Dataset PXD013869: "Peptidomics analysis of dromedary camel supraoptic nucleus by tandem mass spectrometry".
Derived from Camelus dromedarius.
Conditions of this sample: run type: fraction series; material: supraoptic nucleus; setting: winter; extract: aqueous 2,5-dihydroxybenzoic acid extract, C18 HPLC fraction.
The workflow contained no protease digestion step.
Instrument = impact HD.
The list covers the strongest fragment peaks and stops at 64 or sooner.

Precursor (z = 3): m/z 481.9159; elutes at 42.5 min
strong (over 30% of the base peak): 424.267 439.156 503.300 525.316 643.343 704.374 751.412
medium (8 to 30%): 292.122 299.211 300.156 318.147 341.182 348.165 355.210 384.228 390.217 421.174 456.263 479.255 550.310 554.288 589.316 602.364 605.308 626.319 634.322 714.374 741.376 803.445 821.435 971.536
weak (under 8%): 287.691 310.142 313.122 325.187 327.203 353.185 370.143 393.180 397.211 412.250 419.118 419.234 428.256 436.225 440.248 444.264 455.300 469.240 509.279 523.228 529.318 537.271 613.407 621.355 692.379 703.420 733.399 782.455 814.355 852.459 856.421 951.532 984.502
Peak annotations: 605.308: y6-H2O; 821.435: b9; 299.211: b3; 550.310: b6; 621.355: b7; 984.502: b10
Potential peptides: {"GKIGGHAAEYGAEAL": "highly likely"}
Elemental formula: C63H98N18O21 | Share of listed intensity explained: 8% | Cleavages seen: 5 of 14 | Observed mass: 1442.726 Da